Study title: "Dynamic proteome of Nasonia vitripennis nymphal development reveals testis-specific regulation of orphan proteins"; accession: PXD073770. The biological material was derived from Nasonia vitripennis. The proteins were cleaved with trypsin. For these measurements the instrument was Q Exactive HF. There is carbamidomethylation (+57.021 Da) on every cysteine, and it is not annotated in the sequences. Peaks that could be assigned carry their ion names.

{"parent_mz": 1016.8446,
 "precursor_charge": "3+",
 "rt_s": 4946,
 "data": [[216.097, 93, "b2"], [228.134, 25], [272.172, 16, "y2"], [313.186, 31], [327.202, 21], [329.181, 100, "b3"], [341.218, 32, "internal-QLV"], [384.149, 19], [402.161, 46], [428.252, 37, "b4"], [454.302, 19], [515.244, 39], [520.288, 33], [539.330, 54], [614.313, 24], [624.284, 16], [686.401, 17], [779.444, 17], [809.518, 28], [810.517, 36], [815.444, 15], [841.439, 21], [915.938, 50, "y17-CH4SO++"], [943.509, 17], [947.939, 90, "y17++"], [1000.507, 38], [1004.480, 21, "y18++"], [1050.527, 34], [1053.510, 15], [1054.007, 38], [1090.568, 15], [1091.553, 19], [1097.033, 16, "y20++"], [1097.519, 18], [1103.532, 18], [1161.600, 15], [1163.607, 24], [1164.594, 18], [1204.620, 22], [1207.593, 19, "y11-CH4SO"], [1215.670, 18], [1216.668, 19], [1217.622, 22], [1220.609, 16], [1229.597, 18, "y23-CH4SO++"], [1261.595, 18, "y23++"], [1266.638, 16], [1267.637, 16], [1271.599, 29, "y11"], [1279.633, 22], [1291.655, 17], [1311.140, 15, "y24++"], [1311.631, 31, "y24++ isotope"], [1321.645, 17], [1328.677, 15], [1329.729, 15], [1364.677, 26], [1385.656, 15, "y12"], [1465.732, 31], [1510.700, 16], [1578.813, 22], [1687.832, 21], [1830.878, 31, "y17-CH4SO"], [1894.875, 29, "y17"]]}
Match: SQLVVDTLNAIPGFHANPAM(ox)GAM(ox)YVFPR, 90%
PTMs: oxidation on M20 and oxidation on M23 | Chemical formula: C137H210N36O39S2 | Share of listed intensity explained: 38% | Bonds covered: 10 of 27 | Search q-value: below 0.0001 | Protein match: alanine transaminase (A0A7M7GC84) | Residues: 449-476 | Species: Nasonia vitripennis | Measured neutral mass: 3047.512 Da | Order not shown by the fragments: S1-Q2, D6-L8, N9-A10, P12-A16, P18-F26, P27-R28